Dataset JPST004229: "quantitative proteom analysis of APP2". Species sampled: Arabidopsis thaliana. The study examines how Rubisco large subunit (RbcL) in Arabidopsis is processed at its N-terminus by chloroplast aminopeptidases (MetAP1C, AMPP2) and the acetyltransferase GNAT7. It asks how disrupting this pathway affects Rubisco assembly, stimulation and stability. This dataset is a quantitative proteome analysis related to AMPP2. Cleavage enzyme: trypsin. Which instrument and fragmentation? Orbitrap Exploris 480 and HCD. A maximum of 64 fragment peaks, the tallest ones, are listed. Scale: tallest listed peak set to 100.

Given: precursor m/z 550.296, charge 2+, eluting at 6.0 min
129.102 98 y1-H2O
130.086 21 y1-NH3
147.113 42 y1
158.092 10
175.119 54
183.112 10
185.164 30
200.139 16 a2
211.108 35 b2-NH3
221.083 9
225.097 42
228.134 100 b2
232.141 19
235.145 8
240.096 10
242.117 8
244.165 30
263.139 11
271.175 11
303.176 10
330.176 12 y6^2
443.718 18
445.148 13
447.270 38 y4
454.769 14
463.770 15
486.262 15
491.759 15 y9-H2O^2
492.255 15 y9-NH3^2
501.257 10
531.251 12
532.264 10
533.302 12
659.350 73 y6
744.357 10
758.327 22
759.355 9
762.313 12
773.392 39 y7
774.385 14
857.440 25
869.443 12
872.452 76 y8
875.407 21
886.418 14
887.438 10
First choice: VQVNPDGSRK
ID confidence: 0.99
Molecular formula: C45H78N16O16
Theoretical neutral mass: 1098.5782 Da
Share of listed intensity explained: 52%
Bonds covered: 5 of 9
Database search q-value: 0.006
Precursor neutral mass: 1098.577 Da